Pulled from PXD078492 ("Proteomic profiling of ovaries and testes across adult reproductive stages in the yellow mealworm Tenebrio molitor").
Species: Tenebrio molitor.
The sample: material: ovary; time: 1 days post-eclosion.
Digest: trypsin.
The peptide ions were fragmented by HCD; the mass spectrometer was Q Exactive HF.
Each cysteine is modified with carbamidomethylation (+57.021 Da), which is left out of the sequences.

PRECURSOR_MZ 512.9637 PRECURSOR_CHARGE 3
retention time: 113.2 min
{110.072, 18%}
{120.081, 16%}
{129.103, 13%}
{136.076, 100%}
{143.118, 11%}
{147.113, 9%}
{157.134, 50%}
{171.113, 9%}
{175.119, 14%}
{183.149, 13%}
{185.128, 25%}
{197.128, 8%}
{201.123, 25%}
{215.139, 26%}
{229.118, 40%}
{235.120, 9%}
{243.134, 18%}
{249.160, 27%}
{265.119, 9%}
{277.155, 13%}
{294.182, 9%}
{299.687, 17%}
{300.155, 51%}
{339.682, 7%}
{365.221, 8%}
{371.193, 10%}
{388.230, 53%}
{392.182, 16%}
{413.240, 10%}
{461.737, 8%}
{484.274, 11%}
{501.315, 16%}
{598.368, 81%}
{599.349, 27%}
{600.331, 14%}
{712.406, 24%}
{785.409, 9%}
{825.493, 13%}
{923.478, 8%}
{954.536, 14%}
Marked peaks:
598.368  y6
388.230  y4
300.155  b3
157.134  a2
229.118  int LD
215.139  int EL-28
201.123  int LD-28
185.128  b2
712.406  y7
243.134  int EL
299.687  y6(2+)
501.315  y5
954.536  y9
175.119  y1
825.493  y8
484.274  b5
143.118  int AV-28
413.240  b4
171.113  int AV
Best match: ALDLAVELNPLGGVR
Match confidence: 0.99
Modifications: none | Elemental formula: C68H117N19O21 | Precursor error: +1.4 ppm | Explained intensity: 59% | Bond coverage: 11 of 14 | Neutral mass: 1535.869 Da